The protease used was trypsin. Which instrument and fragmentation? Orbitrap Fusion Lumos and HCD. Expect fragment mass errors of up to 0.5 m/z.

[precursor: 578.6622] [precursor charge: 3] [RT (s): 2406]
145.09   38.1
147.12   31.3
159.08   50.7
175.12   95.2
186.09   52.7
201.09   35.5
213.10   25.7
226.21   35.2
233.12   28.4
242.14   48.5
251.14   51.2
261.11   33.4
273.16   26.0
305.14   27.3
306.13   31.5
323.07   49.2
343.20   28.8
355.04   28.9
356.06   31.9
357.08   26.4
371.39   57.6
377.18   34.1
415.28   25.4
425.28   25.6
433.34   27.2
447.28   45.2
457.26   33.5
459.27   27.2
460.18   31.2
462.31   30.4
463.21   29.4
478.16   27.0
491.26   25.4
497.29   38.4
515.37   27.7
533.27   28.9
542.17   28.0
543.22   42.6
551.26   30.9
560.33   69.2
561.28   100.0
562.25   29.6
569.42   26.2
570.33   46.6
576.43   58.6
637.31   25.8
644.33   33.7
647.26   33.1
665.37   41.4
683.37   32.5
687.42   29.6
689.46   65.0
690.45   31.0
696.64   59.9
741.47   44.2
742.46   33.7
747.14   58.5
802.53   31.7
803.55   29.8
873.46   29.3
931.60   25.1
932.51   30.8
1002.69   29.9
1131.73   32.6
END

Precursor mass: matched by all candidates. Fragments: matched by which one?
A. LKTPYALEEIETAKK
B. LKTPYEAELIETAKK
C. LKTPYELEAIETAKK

Answer: B

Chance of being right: 99%
Assigned peaks:
y1: 147.12
b2: 242.14
b3: 343.20
y4: 447.28
y5: 576.43
b11++: 644.33
y12-H2O++: 687.42
y6: 689.46
y6 13C: 690.45
y12++: 696.64
y13++: 747.14
y7: 802.53
y8: 931.60
b8: 932.51
y9: 1002.69
y10: 1131.73